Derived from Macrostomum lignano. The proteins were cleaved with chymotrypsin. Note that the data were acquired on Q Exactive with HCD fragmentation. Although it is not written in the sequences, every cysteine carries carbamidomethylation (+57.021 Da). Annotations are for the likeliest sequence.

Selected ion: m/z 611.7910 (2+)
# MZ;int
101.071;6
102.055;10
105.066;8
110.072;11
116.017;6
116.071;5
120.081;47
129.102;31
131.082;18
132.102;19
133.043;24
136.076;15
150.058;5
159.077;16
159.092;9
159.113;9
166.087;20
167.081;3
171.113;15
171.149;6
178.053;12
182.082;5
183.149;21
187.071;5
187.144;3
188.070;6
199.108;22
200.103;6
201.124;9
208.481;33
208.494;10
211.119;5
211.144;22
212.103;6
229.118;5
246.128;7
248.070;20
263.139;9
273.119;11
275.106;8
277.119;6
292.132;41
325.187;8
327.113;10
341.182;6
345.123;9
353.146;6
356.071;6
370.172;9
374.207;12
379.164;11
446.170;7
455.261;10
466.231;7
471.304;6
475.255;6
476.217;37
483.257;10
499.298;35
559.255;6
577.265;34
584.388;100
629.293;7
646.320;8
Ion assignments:
  132.102 y1 +L
  292.132 y2 +C
  379.164 y3 +S
  476.217 y4 +P
  577.265 y5 +T
  159.077 b2 +SA
  273.119 b3 +N
  370.172 b4 +P
  483.257 b5 +L
  646.320 b6 +Y
  559.255 y5-H2O
  353.146 b4-NH3
  466.231 b5-NH3
  629.293 b6-NH3
  131.082 a2
  455.261 a5
  325.187 NPL internal
  327.113 PSC-H2O internal
  345.123 PSC internal
  374.207 PLY internal
  446.170 TPSC internal
  475.255 PLYT internal
  133.043 C(cam) immonium
  136.076 Y immonium
Possible sequences:
  SANPLYTPSCL - 0.99
Molecular formula: C53H83N13O18S; Monoisotopic mass: 1221.5700 Da; Precursor mass error: -2.1 ppm; Matched intensity: 37%; Bond coverage: 9 of 10; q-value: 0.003